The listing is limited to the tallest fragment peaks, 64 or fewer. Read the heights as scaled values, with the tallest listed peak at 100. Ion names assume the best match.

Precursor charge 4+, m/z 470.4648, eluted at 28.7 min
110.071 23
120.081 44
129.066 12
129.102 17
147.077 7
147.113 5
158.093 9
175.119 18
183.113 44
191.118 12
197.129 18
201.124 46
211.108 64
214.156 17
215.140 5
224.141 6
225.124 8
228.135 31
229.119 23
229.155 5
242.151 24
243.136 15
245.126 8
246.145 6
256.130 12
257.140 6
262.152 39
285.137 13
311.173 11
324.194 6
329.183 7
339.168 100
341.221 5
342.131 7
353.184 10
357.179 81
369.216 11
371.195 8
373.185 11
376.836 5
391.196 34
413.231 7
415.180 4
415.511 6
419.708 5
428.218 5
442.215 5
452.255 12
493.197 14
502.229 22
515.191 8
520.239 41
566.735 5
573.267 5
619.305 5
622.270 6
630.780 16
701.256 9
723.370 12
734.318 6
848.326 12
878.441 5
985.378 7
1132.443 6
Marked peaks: imm. H at 110.07; imm. F at 120.08; y1-NH3 at 158.09; y1 at 175.12; y2-NH3 at 245.13; y2 at 262.15; y3-H2O at 373.19; y3 at 391.20; b3 at 413.23; b7 2+ at 442.22; y4-H2O at 502.23; internal DHFD at 515.19; y4 at 520.24; b9 2+ at 573.27; y5 at 619.31; b10-NH3 2+ at 622.27; b10 2+ at 630.78
Candidate peptides:
#1 KFHFADHFDDVEESR [0.99]
PTMs: none
Precursor mass error: -1.7 ppm
Matched intensity: 29%
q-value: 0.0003
Protein: SD17909p (Cnx99A, Q86P47)
Position in protein: 143-157
Protein's organism: Drosophila melanogaster
Measured neutral mass: 1877.830 Da

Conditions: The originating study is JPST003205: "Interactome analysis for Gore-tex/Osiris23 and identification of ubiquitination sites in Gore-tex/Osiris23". The analysed material came from Drosophila melanogaster. Experimental condition: strain: Schneider 2 (S2) cells; material: cultured cells; medium: Sf-900II serum-free medium. Digestion enzyme: trypsin.